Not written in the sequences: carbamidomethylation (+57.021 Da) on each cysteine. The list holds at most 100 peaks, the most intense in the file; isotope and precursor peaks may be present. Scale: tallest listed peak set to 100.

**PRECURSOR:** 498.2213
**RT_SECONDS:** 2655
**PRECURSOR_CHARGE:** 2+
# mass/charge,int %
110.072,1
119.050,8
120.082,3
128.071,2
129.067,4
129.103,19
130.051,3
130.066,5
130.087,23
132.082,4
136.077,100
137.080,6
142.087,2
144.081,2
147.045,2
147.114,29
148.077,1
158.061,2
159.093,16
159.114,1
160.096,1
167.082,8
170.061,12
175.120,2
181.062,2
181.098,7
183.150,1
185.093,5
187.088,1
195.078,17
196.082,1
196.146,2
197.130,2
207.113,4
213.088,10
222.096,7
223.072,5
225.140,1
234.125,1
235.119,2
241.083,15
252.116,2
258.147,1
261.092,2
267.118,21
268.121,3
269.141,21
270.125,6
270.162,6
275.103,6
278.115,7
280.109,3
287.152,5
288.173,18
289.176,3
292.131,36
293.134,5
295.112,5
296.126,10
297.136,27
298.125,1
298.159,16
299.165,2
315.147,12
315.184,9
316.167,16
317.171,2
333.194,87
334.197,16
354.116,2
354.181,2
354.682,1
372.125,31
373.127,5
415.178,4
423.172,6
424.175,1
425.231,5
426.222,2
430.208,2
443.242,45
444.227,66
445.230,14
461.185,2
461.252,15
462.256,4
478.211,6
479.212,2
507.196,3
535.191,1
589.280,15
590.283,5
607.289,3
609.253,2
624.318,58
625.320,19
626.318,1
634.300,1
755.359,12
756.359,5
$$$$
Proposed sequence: [-17.0265]-QEMYQWK
Est. probability: 99%
Close rivals: n/a
Elemental formula: C46H62N10O13S
Theoretical neutral mass: 994.4219 Da
Precursor mass error: +6.2 ppm
Share of listed intensity explained: 72%
Bond coverage: 5 of 6
Protein: Polyunsaturated fatty acid lipoxygenase ALOX15B (ALOX15B, O15296)
Protein positions: 146-152
Measured neutral mass: 994.428 Da
Assignments:
- 147.11: y_1
- 333.19: y_2
- 461.25: y_3
- 624.32: y_4
- 755.36: y_5
- 241.08: b_2
- 372.13: b_3
- 535.19: b_4
- 129.10: y_1-H2O
- 130.09: y_1-NH3
- 315.18: y_2-H2O
- 316.17: y_2-NH3
- 443.24: y_3-H2O
- 444.23: y_3-NH3
- 607.29: y_4-NH3
- 223.07: b_2-H2O
- 354.12: b_3-H2O
- 213.09: a_2
- 507.20: a_4
- 261.09: internal EM
- 267.12: internal MY-CO
- 287.15: internal QW-CO
- 292.13: internal YQ
- 295.11: internal MY
- 315.15: internal QW
- 423.17: internal MYQ
- 478.21: internal YQW
- 609.25: internal MYQW
- 136.08: imm Y
- 159.09: imm W
- 137.08: imm Y M+1
- 160.10: imm W M+1
- 268.12: internal MY-CO M+1
- 293.13: internal YQ M+1
- 317.17: y_2-NH3 M+1
- 334.20: y_2 M+1
- 373.13: b_3 M+1
- 424.18: internal MYQ M+1
- 445.23: y_3-NH3 M+1
- 462.26: y_3 M+1
- 479.21: internal YQW M+1
- 625.32: y_4 M+1
- 626.32: y_4 M+2
- 756.36: y_5 M+1

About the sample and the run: The sample material stems from Homo sapiens. The protease here was trypsin. Fragmentation by HCD.